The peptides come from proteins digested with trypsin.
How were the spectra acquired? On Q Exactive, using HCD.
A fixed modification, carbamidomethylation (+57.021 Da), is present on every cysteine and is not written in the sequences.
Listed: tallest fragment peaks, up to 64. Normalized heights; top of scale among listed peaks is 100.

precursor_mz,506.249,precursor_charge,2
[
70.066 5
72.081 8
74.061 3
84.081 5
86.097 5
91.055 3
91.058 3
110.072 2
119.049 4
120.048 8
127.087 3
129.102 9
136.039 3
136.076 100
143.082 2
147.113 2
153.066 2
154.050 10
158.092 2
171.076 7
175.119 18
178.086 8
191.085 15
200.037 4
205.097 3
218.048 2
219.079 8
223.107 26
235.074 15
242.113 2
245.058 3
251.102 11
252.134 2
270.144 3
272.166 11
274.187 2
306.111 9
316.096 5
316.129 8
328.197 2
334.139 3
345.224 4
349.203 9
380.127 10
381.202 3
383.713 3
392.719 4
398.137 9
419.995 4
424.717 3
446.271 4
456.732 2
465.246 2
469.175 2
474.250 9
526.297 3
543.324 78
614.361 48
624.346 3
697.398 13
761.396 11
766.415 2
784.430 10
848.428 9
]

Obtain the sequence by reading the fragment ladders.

Converting the precursor at m/z 506.249 (2+) to neutral mass gives 1010.483 Da.

With water plus a proton (19.018) as the starting point, the y ladder from the C-terminus reads:
y1 175.119: +156.101 = R
y2 274.187: +99.068 = V
y3 345.224: +71.037 = A
y4 446.271: +101.047 = T
y5 543.324: +97.053 = P
y6 614.361: +71.037 = A
y7 761.396: +147.035 = M(+15.99)
y8 848.428: +87.032 = S
What remains between the final y ion and the whole peptide (MH+)? 163.06 = Y

b series, read from the N-terminus, beginning at a proton (1.007):
b2 251.102: +250.095 = a gap consistent with S + Y
b3 398.137: +147.035 = M(+15.99)
b4 469.175: +71.038 = A

The peptide YSM[+15.9949]APTAVR is the match, with a theoretical mass of 1010.486 Da.

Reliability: 99%
Fragment ions: 70.066 immonium P | 72.081 immonium V | 74.061 immonium T | 136.076 immonium Y | 158.092 y1-17 | 175.119 y1 | 191.085 internal M[+15.9949]A-28 | 219.079 internal M[+15.9949]A | 223.107 a2 | 235.074 internal SM[+15.9949] | 251.102 b2 | 252.134 internal APT-18 | 270.144 internal APT | 272.166 y5^2 | 274.187 y2 | 306.111 internal SM[+15.9949]A | 328.197 y3-17 | 334.139 b3-64 | 345.224 y3 | 349.203 y7-64^2 | 380.127 b3-18 | 381.202 y7^2 | 392.719 y8-64^2 | 398.137 b3 | 424.717 y8^2 | 446.271 y4 | 469.175 b4 | 474.250 p-64^2 | 526.297 y5-17 | 543.324 y5 | 614.361 y6 | 697.398 y7-64 | 761.396 y7 | 784.430 y8-64 | 848.428 y8